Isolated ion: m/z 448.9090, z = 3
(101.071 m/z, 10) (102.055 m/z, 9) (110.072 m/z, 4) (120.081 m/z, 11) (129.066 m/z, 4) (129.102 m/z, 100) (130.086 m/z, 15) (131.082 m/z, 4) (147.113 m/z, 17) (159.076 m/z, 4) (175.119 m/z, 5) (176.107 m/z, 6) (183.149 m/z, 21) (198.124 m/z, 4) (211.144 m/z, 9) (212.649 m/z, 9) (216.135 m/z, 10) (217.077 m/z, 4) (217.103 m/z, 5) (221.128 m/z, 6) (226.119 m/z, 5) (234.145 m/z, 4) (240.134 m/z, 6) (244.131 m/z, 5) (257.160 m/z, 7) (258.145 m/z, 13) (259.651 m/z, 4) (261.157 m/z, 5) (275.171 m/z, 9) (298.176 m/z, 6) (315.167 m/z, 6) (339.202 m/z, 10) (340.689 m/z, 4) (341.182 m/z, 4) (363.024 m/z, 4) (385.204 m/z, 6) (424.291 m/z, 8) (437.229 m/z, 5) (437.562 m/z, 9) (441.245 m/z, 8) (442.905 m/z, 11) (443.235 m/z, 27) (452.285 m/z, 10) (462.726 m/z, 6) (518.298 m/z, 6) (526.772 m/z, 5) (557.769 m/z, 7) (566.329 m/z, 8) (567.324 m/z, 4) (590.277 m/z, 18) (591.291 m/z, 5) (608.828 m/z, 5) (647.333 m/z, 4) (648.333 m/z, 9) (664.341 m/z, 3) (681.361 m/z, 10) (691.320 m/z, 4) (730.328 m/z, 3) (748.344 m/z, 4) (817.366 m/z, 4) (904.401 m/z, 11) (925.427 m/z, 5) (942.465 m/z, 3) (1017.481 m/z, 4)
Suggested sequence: EQLQTVQDKAGK
ID confidence: highly likely, 90%
PTMs: none; Molecular formula: C56H97N17O21; Error: +0.5 ppm; Bond coverage: 3 of 11; Neutral mass: 1343.705 Da; Residues whose order the peaks leave open: E1-Q7, D8-K9, A10-G11
Annotation:
101.071	immonium Q
102.055	a1
129.102	y1-H2O
130.086	y1-NH3
147.113	y1
257.160	y3-H2O
258.145	y3-NH3
259.651	y5++
275.171	y3
315.167	y6-NH3++
442.905	precursor-H2O+++
443.235	precursor-NH3+++
518.298	y5
526.772	b9-H2O++
591.291	b11-NH3++
681.361	b6-H2O
925.427	b8-NH3

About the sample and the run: Sample origin: Homo sapiens. Non-targeted proteomics of post-mortem brain tissue from Parkinson's disease patients with a GBA1 mutation, idiopathic Parkinson's disease patients and matched controls. The study asks how protein levels and pathways differ between these groups across five brain regions. The sample: material: brain tissue; clinical group: idiopathic Parkinson's disease. Protein cleavage by trypsin. Spectra were recorded on Q Exactive HF using HCD fragmentation.